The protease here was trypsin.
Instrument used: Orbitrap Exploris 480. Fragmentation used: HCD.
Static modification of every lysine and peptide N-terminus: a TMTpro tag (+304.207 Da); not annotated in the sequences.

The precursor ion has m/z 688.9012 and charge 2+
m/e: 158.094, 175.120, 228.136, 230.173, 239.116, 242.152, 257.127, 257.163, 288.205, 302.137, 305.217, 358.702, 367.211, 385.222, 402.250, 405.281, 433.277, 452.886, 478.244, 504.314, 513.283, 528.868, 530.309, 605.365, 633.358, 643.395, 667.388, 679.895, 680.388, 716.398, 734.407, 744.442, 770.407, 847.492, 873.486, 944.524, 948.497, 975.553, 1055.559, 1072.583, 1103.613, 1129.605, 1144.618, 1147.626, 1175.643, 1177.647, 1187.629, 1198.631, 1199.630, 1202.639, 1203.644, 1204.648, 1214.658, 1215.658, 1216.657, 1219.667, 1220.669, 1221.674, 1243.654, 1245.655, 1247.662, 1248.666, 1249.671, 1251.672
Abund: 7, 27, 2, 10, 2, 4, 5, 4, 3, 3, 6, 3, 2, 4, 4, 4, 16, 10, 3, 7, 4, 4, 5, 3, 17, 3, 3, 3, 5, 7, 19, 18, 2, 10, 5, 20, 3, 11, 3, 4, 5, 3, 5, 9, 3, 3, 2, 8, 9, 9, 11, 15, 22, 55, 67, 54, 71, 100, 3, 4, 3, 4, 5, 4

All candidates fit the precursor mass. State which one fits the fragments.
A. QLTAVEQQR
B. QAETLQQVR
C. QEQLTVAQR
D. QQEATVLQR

QAETLQQVR (B).

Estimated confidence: 0.99
Peak labels: 175.120 (y1), 944.524 (y8), 734.407 (b4), 744.442 (y6), 633.358 (b3), 433.277 (b1), 975.553 (b6), 847.492 (b5), 716.398 (b4-H2O), 158.094 (y1-NH3), 504.314 (b2), 305.217 (whole tag), 530.309 (y4), 680.388 (p-NH3^2+), 873.486 (y7), 1103.613 (b7), 385.222 (y3-NH3), 402.250 (y3), 405.281 (a1), 513.283 (y4-NH3), 257.163 (y2-NH3), 643.395 (y5), 605.365 (a3), 302.137 (internal AET), 679.895 (p-H2O^2+)